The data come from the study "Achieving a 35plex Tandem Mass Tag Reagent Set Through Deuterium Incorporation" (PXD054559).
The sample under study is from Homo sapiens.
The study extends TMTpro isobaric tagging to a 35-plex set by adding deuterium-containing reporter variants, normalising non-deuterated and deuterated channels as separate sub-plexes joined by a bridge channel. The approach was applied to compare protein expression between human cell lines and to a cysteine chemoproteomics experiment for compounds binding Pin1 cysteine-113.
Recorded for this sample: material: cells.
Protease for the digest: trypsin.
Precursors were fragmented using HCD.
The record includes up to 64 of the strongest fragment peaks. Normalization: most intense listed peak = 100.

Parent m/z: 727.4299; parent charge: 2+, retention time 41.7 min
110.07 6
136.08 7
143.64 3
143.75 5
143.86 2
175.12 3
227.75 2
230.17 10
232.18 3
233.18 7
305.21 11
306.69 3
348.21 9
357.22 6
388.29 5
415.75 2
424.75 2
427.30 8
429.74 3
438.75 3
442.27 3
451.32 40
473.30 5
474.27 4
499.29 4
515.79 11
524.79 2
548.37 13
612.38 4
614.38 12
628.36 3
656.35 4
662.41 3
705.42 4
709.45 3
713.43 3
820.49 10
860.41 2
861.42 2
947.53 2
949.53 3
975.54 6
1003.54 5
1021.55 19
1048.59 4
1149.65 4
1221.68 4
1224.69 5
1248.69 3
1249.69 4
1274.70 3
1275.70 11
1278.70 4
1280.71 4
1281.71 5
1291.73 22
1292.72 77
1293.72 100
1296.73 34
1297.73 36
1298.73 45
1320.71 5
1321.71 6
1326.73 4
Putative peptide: [+304.2071]-TVEALYK[+304.2071], carrying a sodium ion in place of a proton (+21.982 Da) at an undetermined site (40%)
Measured neutral mass: 1452.845 Da
Ions assigned:
  136.08 immonium Y
  305.21 tag ion
  451.32 y1
  614.38 y2
  628.36 a3
  656.35 b3
  709.45 y3-H2O
  949.53 y5
  975.54 a6
  1003.54 b6
  1048.59 y6